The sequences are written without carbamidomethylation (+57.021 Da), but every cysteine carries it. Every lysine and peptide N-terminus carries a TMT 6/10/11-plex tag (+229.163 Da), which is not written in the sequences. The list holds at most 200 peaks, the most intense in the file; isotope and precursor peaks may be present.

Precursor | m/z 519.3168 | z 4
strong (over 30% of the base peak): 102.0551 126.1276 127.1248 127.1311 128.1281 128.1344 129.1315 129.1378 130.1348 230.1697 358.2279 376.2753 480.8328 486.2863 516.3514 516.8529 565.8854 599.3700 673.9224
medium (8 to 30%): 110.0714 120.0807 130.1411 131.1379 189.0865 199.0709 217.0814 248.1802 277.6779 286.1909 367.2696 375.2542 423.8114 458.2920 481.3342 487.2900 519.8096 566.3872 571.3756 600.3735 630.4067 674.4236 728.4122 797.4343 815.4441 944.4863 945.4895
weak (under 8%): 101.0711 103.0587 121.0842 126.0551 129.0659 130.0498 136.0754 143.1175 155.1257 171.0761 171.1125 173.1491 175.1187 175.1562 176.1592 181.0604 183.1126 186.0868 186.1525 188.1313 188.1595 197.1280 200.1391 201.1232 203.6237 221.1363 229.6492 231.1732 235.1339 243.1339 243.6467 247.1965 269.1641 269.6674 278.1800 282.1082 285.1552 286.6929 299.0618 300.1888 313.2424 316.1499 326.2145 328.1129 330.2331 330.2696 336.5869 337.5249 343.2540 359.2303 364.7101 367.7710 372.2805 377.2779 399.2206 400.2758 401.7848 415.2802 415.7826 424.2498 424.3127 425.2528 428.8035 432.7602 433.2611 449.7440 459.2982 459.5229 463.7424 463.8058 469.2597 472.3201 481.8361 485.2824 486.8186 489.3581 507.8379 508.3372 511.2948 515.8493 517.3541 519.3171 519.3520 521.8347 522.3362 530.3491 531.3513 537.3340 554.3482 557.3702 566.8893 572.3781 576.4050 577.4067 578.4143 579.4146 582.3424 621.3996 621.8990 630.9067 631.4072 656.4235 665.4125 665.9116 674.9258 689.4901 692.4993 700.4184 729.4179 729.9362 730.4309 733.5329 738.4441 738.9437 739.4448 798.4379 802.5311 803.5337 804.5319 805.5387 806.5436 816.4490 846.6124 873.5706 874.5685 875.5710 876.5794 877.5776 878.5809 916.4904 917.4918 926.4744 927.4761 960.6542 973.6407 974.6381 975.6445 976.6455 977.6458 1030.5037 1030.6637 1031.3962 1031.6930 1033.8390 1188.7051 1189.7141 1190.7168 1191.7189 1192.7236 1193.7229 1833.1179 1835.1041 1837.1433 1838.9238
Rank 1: QQIESEVANLKK
P(correct): 0.99
Precursor error: -1.0 ppm
Backbone bonds with an ion: 11 of 11
Species: Mus musculus
Peak annotations: 101.0711 [immonium Q], 102.0551 [immonium E], 103.0587 [immonium E isotope], 126.1276 [reporter], 127.1248 [reporter], 127.1311 [reporter], 128.1281 [reporter], 128.1344 [reporter], 129.1315 [reporter], 129.1378 [reporter], 130.1348 [reporter], 130.1411 [reporter], 131.1379 [reporter], 143.1175 [internal-VA-CO], 171.1125 [internal-VA], 186.0868 [internal-AN], 189.0865 [internal-ES-CO], 199.0709 [internal-ES-H2O], 217.0814 [internal-ES], 230.1697 [whole tag], 231.1732 [whole tag isotope], 243.1339 [internal-IE], 285.1552 [internal-VAN], 316.1499 [internal-SEV], 330.2331 [a1+], 358.2279 [b1+], 359.2303 [b1+ isotope], 367.2696 [y2++], 367.7710 [y2++ isotope], 376.2753 [y1+], 377.2779 [y1+ isotope], 423.8114 [y3++], 424.3127 [y3++ isotope], 458.2920 [a2+], 459.2982 [a2+ isotope], 469.2597 [b2-NH3+], 472.3201 [y4-NH3++], 480.8328 [y4++], 481.3342 [y4++ isotope], 481.8361 [y4++ 2nd isotope], 486.2863 [b2+], 487.2900 [b2+ isotope], 507.8379 [y5-NH3++], 508.3372 [y5-NH3++ isotope], 516.3514 [y5++], 516.8529 [y5++ isotope], 517.3541 [y5++ 2nd isotope], 519.3171 [precursor++++], 557.3702 [y6-NH3++], 565.8854 [y6++], 566.3872 [y6++ isotope], 566.8893 [y6++ 2nd isotope], 571.3756 [a3+], 572.3781 [a3+ isotope], 582.3424 [b3-NH3+], 599.3700 [b3+], 600.3735 [b3+ isotope], 621.3996 [y7-H2O++], 621.8990 [y7-H2O++ isotope], 630.4067 [y7++], 630.9067 [y7++ isotope], 631.4072 [y7++ 2nd isotope], 656.4235 [internal-ANLK], 665.4125 [y8-NH3++], 665.9116 [y8-NH3++ isotope], 673.9224 [y8++], 674.4236 [y8++ isotope], 674.9258 [y8++ 2nd isotope], 700.4184 [a4+], 728.4122 [b4+], 729.4179 [b4+ isotope], 729.9362 [y9-NH3++], 733.5329 [y2+], 738.4441 [y9++], 738.9437 [y9++ isotope], 739.4448 [y9++ 2nd isotope], 797.4343 [b5-H2O+], 798.4379 [b5-H2O+ isotope], 815.4441 [b5+], 816.4490 [b5+ isotope], 846.6124 [y3+], 916.4904 [a6+], 917.4918 [a6+ isotope], 926.4744 [b6-H2O+], 927.4761 [b6-H2O+ isotope], 944.4863 [b6+], 945.4895 [b6+ isotope], 960.6542 [y4+], 1031.6930 [y5+]

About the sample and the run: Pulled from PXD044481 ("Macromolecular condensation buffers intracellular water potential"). Source species: Mus musculus. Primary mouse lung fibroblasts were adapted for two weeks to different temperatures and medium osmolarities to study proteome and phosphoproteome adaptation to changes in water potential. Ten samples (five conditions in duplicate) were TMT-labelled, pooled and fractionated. Sample details: material: primary lung fibroblasts; tmt channels: control, hypoosmotic, hyperosmotic, low temperature, high temperature (duplicates) mixed in one run. Digestion protease: trypsin. Instrument = Q Exactive; fragmentation = HCD.